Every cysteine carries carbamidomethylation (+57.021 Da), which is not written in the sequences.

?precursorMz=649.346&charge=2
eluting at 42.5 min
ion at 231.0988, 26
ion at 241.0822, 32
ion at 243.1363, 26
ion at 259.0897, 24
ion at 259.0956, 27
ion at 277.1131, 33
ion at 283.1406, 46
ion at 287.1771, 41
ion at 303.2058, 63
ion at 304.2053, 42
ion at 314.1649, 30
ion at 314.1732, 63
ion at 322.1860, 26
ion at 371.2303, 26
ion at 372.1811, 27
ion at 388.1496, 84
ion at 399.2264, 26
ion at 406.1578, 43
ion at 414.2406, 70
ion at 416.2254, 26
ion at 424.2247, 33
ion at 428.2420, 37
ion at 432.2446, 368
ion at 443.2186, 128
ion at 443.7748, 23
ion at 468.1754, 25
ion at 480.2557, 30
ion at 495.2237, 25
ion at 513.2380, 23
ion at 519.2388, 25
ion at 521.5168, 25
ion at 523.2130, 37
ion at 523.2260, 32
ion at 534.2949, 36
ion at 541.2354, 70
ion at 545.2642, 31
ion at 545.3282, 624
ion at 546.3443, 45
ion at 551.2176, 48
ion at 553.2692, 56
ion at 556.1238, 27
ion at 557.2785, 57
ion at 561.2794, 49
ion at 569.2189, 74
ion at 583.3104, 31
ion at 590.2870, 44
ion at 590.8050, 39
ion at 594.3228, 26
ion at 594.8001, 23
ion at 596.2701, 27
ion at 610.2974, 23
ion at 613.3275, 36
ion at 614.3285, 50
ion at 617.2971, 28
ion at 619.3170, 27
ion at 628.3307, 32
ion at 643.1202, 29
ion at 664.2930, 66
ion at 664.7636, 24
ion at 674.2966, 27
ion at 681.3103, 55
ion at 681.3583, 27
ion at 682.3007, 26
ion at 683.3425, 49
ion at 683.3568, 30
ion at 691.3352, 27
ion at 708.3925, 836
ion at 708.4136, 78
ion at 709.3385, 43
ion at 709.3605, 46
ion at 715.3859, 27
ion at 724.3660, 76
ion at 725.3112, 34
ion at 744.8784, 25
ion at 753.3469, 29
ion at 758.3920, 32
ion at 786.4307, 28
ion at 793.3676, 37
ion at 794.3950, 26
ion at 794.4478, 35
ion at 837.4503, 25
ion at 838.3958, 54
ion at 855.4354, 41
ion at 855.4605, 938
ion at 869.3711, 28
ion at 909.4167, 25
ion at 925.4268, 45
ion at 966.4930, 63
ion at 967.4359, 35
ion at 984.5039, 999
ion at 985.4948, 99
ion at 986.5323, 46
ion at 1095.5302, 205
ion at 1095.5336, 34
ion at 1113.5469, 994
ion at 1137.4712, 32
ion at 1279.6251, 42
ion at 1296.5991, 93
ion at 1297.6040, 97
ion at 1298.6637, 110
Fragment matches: 243.1363 is int. LE; 303.2058 is y3; 314.1732 is b3; 399.2264 is int. IEGV; 414.2406 is y4-18; 424.2247 is int. FYI; 428.2420 is y7^2; 432.2446 is y4; 443.2186 is b4; 545.3282 is y5; 553.2692 is int. EFYI; 557.2785 is y9^2; 590.2870 is b5; 708.3925 is y6; 753.3469 is b6; 837.4503 is y7-18; 855.4605 is y7; 966.4930 is y8-18; 984.5039 is y8; 1095.5336 is y9-18; 1113.5469 is y9
First choice: ALEEFYIEGVK
How sure: almost certain, 99%
Modified residues: none; Monoisotopic mass: 1296.6602 Da; Explained intensity: 63%; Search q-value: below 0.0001; Organism: Chryseobacterium nematophagum; Measured neutral mass: 1296.677 Da; Stretches of unproven order: A1-L2, G9-K11

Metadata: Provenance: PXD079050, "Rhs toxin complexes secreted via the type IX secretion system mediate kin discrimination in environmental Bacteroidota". Source species: Chryseobacterium nematophagum. Sample conditions: material: culture supernatant (secreted proteins); time: overnight culture; extract: TCA precipitation. The protease here was trypsin. Mass spectrometer: timsTOF HT.